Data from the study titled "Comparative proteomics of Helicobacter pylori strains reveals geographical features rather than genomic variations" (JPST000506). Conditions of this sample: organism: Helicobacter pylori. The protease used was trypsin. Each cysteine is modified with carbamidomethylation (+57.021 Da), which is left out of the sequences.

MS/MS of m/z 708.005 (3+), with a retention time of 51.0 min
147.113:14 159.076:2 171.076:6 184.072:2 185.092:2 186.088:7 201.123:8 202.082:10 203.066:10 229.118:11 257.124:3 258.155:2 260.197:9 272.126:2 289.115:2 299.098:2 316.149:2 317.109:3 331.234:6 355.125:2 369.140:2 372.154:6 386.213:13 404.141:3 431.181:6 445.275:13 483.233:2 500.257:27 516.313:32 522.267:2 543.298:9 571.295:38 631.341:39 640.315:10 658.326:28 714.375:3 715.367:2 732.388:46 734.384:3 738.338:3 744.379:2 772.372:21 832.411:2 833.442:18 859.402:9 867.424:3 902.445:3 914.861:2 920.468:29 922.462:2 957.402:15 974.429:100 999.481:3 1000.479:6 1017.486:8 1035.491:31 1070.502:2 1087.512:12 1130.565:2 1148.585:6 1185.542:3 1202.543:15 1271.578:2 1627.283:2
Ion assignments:
ion	m/z
b9+	974.429
y7+	732.388
y6+	631.341
b5+	571.295
y5+	516.313
y10+	1035.491
y9+	920.468
b6+	658.326
b4+	500.257
b7+	772.372
y8+	833.442
b11+	1202.543
b9-NH3+	957.402
y1+	147.113
y4+	445.275
b3+	386.213
b10+	1087.512
DL internal	229.118
SD internal	203.066
b6-H2O+	640.315
SN internal	202.082
a5+	543.298
b8+	859.402
y2+	260.197
y10-H2O+	1017.486
DL-CO internal	201.123
NA internal	186.088
y11+	1148.585
y3+	331.234
N(+0.98)ANA internal	372.154
SNSD internal	404.141
ANA internal	257.124
NSD internal	317.109
y7-H2O+	714.375
SDL internal	316.149
NSD-H2O internal	299.098
SN-H2O internal	184.072
a7+	744.379
AS internal	159.076
y11-H2O+	1130.565
b2+	258.155
SNS internal	289.115
y7-NH3+	715.367
b4-NH3+	483.233
Interpretation: RTQNASNSDLDSTTN(+0.98)ANALK, very high, 98%
Mods: deamidation on N15
Molecular formula: C83H140N28O37
Share of listed intensity explained: 91%
Bonds covered: 18 of 19
Precursor neutral mass: 2120.993 Da